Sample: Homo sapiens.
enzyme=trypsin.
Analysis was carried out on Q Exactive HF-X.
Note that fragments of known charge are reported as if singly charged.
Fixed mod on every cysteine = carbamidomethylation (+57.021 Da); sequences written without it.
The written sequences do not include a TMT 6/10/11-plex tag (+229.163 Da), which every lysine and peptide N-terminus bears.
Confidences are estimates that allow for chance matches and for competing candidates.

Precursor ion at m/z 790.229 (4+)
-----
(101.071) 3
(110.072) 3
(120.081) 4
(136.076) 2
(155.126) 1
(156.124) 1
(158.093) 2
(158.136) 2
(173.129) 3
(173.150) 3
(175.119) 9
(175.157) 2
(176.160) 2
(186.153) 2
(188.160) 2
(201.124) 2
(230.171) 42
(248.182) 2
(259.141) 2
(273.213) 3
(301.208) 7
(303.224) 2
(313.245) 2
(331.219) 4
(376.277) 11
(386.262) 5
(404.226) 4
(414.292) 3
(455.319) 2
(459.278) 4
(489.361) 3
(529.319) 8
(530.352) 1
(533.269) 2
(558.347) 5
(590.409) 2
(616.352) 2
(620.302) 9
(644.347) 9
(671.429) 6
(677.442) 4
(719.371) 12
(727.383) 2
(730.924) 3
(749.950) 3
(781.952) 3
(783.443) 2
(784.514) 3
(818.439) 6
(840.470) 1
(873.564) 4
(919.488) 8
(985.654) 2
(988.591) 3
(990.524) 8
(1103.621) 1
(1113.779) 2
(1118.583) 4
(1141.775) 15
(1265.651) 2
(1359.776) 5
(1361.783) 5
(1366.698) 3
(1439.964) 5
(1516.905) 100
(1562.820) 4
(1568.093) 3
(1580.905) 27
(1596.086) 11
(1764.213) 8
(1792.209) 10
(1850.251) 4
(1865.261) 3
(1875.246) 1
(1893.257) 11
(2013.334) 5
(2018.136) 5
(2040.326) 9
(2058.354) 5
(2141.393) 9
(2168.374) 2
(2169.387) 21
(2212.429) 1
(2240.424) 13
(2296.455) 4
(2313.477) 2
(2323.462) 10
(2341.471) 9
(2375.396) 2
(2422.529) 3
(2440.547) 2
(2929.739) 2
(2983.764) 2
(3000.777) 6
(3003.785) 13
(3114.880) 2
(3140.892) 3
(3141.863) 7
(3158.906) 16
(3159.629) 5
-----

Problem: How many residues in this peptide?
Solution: 22 amino acid residues.

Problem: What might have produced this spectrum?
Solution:
1. TQVLIKPKPVTFQATVVSEQTR	confident

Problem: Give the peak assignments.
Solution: 230.171 is intact tag | 1141.775 is b6 | 719.371 is y6 | 1893.257 is b11 | 1596.086 is b8 | 2323.462 is b15-NH3 | 1792.209 is b10 | 620.302 is y5 | 2040.326 is b12 | 175.119 is y1 | 919.488 is y8 | 990.524 is y9 | 1764.213 is a10 | 818.439 is y7 | 671.429 is b4 | 558.347 is b3 | 459.278 is b2 | 1562.820 is y14 | 404.226 is y3 | 331.219 is b1 | 120.081 is imm F | 1118.583 is y10 | 784.514 is b5 | 1366.698 is y12 | 2422.529 is b16-NH3 | 1568.093 is a8 | 101.071 is imm Q | 1865.261 is a11 | 1265.651 is y11 | 158.093 is y1-NH3 | 1113.779 is a6 | 2983.764 is b21 | 259.141 is y2-NH3 | 533.269 is y4 | 303.224 is a1 | 2168.374 is b13 | 1875.246 is b11-H2O | 530.352 is a3

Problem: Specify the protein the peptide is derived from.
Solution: BRCA2-interacting transcriptional repressor EMSY (EMSY, Q7Z589), residues 664 to 685.

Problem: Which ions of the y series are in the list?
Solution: y1, y3, y4, y5, y6, y7, y8, y9, y10, y11, y12 and y14.